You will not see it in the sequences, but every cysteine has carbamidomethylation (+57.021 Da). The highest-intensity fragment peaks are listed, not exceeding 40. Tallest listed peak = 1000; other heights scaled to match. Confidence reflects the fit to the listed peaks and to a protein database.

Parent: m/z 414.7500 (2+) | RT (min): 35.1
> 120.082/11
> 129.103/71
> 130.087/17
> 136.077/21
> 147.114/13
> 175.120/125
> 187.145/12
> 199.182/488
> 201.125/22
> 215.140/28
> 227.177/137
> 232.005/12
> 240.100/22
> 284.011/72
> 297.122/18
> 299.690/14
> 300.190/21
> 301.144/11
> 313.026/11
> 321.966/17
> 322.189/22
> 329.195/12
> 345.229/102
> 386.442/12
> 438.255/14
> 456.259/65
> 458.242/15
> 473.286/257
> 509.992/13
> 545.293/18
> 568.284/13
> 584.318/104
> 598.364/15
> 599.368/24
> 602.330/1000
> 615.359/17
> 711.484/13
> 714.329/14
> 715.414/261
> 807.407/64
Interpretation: LLEQGLR
Confidence: moderate
Other possibilities: LLEQGIR (very weak)
Leucine and isoleucine cannot be told apart here.
Precursor neutral mass: 827.485 Da
Fragment matches, assuming the first: 175.12 = y1; 199.18 = a2; 227.18 = b2; 345.23 = y3; 456.26 = y4-NH3; 473.29 = y4; 584.32 = y5-H2O; 602.33 = y5; 715.41 = y6

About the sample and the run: Biological source: Homo sapiens. Protease: trypsin. Dissociation method: HCD.